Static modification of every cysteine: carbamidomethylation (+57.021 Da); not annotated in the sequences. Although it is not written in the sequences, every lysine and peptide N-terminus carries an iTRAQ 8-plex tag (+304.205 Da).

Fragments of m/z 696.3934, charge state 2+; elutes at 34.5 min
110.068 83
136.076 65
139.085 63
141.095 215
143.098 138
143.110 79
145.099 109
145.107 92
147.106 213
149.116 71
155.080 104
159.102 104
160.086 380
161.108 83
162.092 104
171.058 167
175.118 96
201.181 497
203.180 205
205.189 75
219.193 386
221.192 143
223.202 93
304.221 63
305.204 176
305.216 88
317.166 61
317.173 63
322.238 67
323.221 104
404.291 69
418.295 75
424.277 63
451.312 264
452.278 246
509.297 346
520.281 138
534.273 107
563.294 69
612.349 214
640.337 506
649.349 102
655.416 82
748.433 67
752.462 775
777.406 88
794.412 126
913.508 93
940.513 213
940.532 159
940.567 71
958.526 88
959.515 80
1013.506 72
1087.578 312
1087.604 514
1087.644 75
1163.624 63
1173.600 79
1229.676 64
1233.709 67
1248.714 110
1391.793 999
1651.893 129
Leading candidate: FGMPGFK
Confidence in the match: probable
Calculated monoisotopic mass: 1390.7893 Da; Share of listed intensity explained: 35%; Bonds covered: 6 of 6; Source protein: AHNAK nucleoprotein (Ahnak, E9Q616); Order taken from the database: none
Peak identities:
1391.793  parent
752.462  y4
640.337  b3
509.297  b2
451.312  y1
452.278  b1
612.349  a3
940.532  y6
794.412  b5
655.416  y3
424.277  a1

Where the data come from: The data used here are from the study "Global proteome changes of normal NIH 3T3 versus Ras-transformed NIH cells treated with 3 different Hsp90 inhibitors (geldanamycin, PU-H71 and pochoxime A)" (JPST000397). Sample from Mus musculus. Recorded for this sample: material: cultured fibroblast cells; time: 24 h treatment; medium: DMEM with 10% fetal bovine serum; mixed in run: normal NIH-3T3 and Ras-transformed NIH-3T3 cells treated with vehicle (DMSO), geldanamycin, PU-H71 or pochoxime A. Digestion was done with trypsin. Instrument = TripleTOF 5600.